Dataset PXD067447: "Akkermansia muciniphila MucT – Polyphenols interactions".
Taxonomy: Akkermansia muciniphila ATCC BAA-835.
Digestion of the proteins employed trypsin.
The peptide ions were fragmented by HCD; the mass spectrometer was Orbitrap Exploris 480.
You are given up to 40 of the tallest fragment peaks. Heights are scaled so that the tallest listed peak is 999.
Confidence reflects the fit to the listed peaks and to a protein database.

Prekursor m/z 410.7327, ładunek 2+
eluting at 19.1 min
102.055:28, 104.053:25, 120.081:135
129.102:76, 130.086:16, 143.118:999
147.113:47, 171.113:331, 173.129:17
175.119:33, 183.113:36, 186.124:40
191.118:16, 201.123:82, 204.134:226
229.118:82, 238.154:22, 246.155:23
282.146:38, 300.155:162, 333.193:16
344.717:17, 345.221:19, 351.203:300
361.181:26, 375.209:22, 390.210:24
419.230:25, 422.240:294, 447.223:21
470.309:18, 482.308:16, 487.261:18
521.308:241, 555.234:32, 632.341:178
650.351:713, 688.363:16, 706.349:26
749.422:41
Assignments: 102.055: imm. E; 120.081: imm. F; 129.102: y1-18; 130.086: y1-17; 143.118: a2; 147.113: y1; 171.113: b2; 186.124: y2-18; 201.123: VE-28 internal; 204.134: y2; 229.118: VE internal; 282.146: b3-18; 300.155: b3; 333.193: y3-18; 351.203: y3; 375.209: y7^2; 422.240: y4; 447.223: EVAF internal; 521.308: y5; 632.341: y6-18; 650.351: y6; 749.422: y7
Ranked matches: {"AVEVAFGK": "99%"}
Modifications: none
Theoretical neutral mass: 819.4491 Da
Cleavages seen: 7 of 7
Protein match: Large ribosomal subunit protein uL23 (rplW, B2UMT8)
Position in protein: 43-50
Observed mass: 819.451 Da